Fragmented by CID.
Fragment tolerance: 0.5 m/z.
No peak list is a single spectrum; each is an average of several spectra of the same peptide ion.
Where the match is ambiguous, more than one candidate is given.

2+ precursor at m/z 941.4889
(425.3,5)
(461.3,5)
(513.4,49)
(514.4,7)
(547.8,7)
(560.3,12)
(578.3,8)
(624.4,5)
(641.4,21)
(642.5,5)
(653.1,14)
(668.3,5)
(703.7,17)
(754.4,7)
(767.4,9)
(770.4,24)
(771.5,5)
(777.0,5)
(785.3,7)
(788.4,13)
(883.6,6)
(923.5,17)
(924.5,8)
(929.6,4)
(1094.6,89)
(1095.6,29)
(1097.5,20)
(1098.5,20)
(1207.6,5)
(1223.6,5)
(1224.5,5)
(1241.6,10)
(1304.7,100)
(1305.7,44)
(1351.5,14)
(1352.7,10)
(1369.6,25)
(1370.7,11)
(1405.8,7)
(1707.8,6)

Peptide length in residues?
Length: 16 residues.

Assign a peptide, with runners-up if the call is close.
VDDFTPLPNEIQPIQR (confidence 0.99)

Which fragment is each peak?
y4 (513.4), y4 isotope (514.4), y9^2 (547.8), b5-H2O (560.3), b5 (578.3), y5-NH3 (624.4), y5 (641.4), y5 isotope (642.5), y11^2 (653.1), y12^2 (703.7), y6 (754.4), b7-H2O (770.4), b7-H2O isotope (771.5), y13^2 (777.0), b7 (788.4), y7 (883.6), y9 (1094.6), y9 isotope (1095.6), y10 (1207.6), b11-H2O (1223.6), b11 (1241.6), y11 (1304.7), y11 isotope (1305.7), b12 (1369.6), b12 isotope (1370.7), y12 (1405.8), b15 (1707.8)

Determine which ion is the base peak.
The annotation at m/z 1304.7 is y11, which stands for the last 11 residues (PLPNEIQPIQR), charge 1+.

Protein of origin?
SWI/SNF and RSC complexes subunit arp9 (arp9, Q9UTQ7), residues 101 to 116.

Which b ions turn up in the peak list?
b5, b7, b11, b12 and b15.

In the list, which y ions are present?
y4, y5, y6, y7, y9, y10, y11, y12 and y13.